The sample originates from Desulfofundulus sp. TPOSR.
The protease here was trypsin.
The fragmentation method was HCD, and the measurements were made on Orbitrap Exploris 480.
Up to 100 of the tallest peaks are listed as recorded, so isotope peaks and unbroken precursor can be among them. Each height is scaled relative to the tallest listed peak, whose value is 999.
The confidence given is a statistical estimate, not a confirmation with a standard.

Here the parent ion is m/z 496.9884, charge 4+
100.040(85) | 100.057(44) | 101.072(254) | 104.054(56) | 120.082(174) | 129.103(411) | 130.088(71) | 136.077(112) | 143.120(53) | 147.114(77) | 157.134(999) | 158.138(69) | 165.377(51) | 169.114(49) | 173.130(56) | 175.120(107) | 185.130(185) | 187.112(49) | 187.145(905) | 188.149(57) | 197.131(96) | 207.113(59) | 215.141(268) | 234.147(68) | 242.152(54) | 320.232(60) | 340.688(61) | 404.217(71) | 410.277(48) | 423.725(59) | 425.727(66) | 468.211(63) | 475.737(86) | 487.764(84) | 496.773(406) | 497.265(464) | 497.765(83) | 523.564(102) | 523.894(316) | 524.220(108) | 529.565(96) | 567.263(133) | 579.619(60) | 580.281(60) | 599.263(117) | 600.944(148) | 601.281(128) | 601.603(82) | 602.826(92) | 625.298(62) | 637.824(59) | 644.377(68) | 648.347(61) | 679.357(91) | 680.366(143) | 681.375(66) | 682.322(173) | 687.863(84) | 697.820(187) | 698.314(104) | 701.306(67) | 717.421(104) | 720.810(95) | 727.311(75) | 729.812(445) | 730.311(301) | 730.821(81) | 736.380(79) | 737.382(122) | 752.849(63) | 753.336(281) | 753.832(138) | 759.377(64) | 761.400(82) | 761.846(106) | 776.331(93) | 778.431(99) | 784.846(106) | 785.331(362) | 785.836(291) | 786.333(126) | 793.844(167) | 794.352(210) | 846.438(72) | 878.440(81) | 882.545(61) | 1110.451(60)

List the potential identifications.
1. AITLQGYKDHMQMSM(ox)SK (0.90)
2. AITLQGYKDHMQM(ox)SMSK (0.10)

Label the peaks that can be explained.
  157.134 a2
  729.812 y12++
  129.103 y1-H2O
  785.331 y13-NH3++
  730.311 y12++ isotope
  785.836 y13-NH3++ isotope
  101.072 Imm-Q
  794.352 y13++ isotope
  697.820 y12-CH4SO++
  185.130 b2
  793.844 y13++
  600.944 y15+++
  567.263 y14+++
  601.281 y15+++ isotope
  786.333 y13-NH3++ 2nd isotope
  599.263 y5
  136.077 Imm-Y
  784.846 y13-H2O++
  761.846 y13-CH4SO++
  529.565 y13+++
  720.810 y12-H2O++
  147.114 y1
  727.311 y6
  130.088 y1-NH3
  404.217 y4-CH4SO
  158.138 a2 isotope
  234.147 y2
  701.306 y11++
  759.377 b13++
  468.211 y4
  1110.451 y9
  104.054 Imm-M

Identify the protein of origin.
Heterodisulfide reductase subunit A (SAMN02745219_00967, A0A1M6DM15, Desulfofundulus thermosubterraneus), residues 969 to 985.

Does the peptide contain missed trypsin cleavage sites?
The peptide has 1, after K8.